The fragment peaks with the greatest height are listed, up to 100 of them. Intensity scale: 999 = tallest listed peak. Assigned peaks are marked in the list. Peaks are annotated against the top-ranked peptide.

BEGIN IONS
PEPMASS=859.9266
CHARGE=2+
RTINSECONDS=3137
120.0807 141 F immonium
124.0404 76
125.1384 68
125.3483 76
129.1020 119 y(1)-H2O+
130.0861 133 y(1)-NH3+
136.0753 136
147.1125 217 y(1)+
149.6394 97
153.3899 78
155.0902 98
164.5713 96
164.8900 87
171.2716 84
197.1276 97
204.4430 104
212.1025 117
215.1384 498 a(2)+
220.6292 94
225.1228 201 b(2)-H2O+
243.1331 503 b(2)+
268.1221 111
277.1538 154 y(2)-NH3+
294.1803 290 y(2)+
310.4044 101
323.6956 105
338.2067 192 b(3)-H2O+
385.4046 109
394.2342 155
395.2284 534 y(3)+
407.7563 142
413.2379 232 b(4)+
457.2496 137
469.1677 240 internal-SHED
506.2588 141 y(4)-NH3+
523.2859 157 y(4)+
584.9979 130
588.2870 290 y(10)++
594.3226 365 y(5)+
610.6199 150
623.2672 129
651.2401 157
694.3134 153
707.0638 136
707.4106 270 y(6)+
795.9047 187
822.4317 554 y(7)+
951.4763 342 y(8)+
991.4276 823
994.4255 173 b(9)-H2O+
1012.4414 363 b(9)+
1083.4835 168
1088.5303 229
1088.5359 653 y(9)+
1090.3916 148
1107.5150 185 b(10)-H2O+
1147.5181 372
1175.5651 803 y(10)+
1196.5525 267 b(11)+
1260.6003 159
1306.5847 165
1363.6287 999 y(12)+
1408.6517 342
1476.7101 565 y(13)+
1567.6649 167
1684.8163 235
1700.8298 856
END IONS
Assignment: ELLGMSHEDIAQTFK
Confidence: secure
PTMs: none | Molecular formula: C75H119N19O25S | Calculated mass: 1717.8345 Da | Precursor error: +2.4 ppm | Matched intensity: 58% | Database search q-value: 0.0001 | Protein match: 6-phosphogluconate dehydrogenase, decarboxylating (gnd, Q931R3) | Observed mass: 1717.839 Da

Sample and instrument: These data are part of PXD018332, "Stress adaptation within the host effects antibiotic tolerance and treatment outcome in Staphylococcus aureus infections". Derived from Staphylococcus aureus. Insoluble protein fraction digested with trypsin by microwave-assisted digestion (60°C, 30 min), dried, dissolved in 0.1% formic acid; nanoAcquity UPLC coupled to Q Exactive, HCD fragmentation. Digestion was done with trypsin. Spectra from Q Exactive.